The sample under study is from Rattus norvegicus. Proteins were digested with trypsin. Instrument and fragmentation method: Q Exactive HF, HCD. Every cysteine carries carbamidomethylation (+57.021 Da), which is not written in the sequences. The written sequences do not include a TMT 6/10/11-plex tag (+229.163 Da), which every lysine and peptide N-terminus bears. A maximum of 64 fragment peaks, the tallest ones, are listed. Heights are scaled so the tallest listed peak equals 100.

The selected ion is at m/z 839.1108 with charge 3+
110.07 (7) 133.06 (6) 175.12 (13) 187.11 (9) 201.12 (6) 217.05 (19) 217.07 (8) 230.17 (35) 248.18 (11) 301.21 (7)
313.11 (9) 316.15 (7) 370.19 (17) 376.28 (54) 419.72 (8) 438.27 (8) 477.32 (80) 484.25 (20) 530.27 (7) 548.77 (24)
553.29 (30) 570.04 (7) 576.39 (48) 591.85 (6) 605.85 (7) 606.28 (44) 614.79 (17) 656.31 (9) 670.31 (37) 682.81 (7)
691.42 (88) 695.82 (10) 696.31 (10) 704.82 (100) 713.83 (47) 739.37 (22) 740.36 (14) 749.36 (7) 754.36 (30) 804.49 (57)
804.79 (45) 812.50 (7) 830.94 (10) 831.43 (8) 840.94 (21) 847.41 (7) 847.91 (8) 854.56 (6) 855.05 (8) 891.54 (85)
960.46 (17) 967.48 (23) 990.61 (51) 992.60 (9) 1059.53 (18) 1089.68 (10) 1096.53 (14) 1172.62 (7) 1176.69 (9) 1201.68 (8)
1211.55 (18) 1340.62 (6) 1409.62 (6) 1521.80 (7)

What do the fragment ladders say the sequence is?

Converting the precursor at m/z 839.1108 (3+) to neutral mass gives 2514.311 Da.

With water plus a proton (19.018) as the starting point, the y ladder from the C-terminus reads:
y1 376.28: +357.26 = K(+229.16)
y2 477.32: +101.04 = T
y3 576.39: +99.07 = V
y4 691.42: +115.03 = D
y6 891.54: +200.12 = maybe L/I + S, or T + V; order not shown
y7 990.61: +99.07 = V
y8 1089.68: +99.07 = V
Last y -> MH+ (whole peptide): 1425.64 = an unassigned stretch

Stepping through the b ions from the N-terminus, beginning from a proton (1.007):
b1 301.21: +300.20 = A with the terminal +229.16
b2 438.27: +137.06 = H
b3 553.29: +115.02 = D
b4 739.37: +186.08 = W
b6 967.48: +228.11 = maybe D + L/I, or E + V, or M + P; order not shown
b7 1096.53: +129.05 = E
b8 1211.55: +115.02 = D

b 1211.55 plus y 1089.68 differs from the neutral mass plus two protons by 215.10 = maybe N + T, or Q + S; order not shown

What the steps support is AHDW[gap 228.11]ED[gap 215.10]VV[gap 200.12]DVTK; they leave the rest open.

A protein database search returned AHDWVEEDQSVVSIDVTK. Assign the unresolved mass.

228.11 Da is VE, whose residues add up to 228.111.
215.10 Da is QS, whose residues add up to 215.091.
200.12 Da is SI, whose residues add up to 200.116.
Total: 2514.301 Da calculated, 2514.311 Da from the precursor.

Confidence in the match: near certain, 99%
Peak annotations: y1 376.28, y2 477.32, y3 576.39, y4 691.42, y6 891.54, y7 990.61, y8 1089.68, y9 1176.69, b1 301.21, b2 438.27, b3 553.29, b4 739.37, b4++ 370.19, b5++ 419.72, b6 967.48, b6++ 484.25, b7 1096.53, b7++ 548.77, b8 1211.55, b8++ 606.28, b9++ 670.31, b10++ 713.83, b10-NH3 1409.62, b10-H2O++ 704.82, b11-H2O++ 754.36, b13-H2O++ 847.41, b13-NH3++ 847.91, internal-SV 187.11, internal-SI 201.12, internal-SID 316.15, immonium H 110.07, tag ion 230.17